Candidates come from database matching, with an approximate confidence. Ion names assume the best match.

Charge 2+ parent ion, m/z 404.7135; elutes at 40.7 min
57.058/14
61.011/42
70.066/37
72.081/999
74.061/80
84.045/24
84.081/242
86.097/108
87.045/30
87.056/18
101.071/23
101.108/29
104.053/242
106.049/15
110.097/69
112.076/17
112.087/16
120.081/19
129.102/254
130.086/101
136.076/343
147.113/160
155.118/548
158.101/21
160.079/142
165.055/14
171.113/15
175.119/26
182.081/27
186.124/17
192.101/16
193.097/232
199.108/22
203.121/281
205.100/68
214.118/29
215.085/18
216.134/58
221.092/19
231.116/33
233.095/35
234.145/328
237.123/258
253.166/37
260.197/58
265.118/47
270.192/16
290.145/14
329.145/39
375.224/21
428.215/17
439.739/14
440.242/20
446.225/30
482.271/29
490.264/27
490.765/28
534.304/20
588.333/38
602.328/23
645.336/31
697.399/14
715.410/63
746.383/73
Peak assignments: y1 at 147.113, y2 at 260.197, y3 at 375.224, y5 at 588.333, b2 at 221.092, y1-H2O at 129.102, y1-NH3 at 130.086, a2 at 193.097, NVD internal at 329.145, immonium V at 72.081, immonium K-NH3 at 84.081, immonium L/I at 86.097, immonium N at 87.056, immonium K at 101.108, immonium Y at 136.076
Suggested sequence: GYNVDIK
Estimated probability: 0.95
Precursor error: -0.3 ppm; Explained intensity: 46%; Organism: Segatella baroniae; Precursor neutral mass: 807.412 Da

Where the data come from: Sample: Segatella baroniae B14. Conditions of this sample: strain: B14; material: cells; medium: M2-B. The proteins were cleaved with trypsin. Acquisition details: instrument Q Exactive HF, fragmentation HCD.